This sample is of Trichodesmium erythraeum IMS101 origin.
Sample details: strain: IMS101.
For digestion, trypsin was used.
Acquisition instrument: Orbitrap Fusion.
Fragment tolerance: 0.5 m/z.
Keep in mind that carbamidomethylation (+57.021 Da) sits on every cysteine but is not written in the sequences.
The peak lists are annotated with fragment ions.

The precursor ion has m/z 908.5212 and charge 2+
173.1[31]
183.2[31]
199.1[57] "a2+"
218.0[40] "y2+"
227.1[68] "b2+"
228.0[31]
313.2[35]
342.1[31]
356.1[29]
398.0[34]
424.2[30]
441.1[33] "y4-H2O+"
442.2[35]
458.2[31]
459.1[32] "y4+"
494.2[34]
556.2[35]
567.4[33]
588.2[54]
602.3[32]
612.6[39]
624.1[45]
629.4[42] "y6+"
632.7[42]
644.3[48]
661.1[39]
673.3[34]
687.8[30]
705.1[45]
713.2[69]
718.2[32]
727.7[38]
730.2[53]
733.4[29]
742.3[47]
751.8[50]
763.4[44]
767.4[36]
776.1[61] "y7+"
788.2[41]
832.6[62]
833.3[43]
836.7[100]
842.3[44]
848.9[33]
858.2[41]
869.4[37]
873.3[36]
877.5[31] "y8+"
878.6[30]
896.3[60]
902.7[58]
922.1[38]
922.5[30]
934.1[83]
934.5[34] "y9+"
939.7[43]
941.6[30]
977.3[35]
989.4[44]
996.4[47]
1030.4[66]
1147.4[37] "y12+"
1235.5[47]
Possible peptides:
* ILINGASGGVGTFAVQIAK: 0.90
Mods: none
Calculated monoisotopic mass: 1815.0254 Da
Precursor mass error: +1.3 ppm
Backbone bonds with an ion: 8 of 18
Precursor neutral mass: 1815.028 Da
Residues whose order the peaks leave open: I3-S7, G8-V10, A14-V15, Q16-I17, A18-K19